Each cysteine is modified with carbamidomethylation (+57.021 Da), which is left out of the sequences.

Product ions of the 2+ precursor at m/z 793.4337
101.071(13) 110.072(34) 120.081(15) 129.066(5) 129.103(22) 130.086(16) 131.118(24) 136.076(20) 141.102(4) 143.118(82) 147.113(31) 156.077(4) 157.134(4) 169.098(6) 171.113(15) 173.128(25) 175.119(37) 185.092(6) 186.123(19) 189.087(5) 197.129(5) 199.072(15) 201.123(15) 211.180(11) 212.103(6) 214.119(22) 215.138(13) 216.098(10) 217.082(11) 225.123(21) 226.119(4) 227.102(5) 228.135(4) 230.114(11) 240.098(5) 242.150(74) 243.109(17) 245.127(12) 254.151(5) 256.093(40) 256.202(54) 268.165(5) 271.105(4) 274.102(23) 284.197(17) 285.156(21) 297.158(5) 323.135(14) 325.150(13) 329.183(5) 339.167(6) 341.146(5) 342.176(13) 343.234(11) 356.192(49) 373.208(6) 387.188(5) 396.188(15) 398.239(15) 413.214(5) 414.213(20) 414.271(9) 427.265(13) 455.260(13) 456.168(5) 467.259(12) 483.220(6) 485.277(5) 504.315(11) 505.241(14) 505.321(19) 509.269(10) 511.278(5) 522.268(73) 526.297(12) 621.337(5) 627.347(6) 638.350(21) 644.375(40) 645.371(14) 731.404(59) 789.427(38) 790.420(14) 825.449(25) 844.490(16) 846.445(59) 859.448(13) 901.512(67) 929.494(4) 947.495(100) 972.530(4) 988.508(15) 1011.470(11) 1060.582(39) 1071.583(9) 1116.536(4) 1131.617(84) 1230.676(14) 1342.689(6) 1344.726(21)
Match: LQNVAITGPAVPYSR (confidence 90%)
Formula: C71H116N20O21; Calculated monoisotopic mass: 1584.8624 Da; Mass error: -6.0 ppm; Source protein: E3 ubiquitin-protein ligase NEDD4 (Nedd4, P46935); Location: 493-507; Measured neutral mass: 1584.853 Da
Peak identities:
immonium Q: 101.07
immonium Y: 136.08
y(1): 175.12
b(2)-NH3: 225.12
GPA internal: 226.12
b(2): 242.15
y(2)-NH3: 245.13
PAV internal: 268.17
VAI internal: 284.20
NVA internal: 285.16
b(3)-NH3: 339.17
QNV internal: 342.18
b(3): 356.19
NVAI internal: 398.24
QNVA internal: 413.21
a(4): 427.27
b(4): 455.26
y(4)-NH3: 505.24
b(5)-NH3: 509.27
y(4): 522.27
b(5): 526.30
y(5): 621.34
y(7): 789.43
y(8): 846.45
y(9)-H2O: 929.49
y(9): 947.50
y(10): 1060.58
y(11): 1131.62
y(12): 1230.68
y(13): 1344.73

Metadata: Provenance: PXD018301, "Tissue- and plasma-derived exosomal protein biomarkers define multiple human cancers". The study covers Homo sapiens and Mus musculus. Recorded for this sample: strain: Pan02 (pancreatic cancer cell line); material: exosomes from cell culture supernatant; extract: sequential ultracentrifugation, tryptic digest. The peptides result from digestion with trypsin. The fragmentation method was HCD.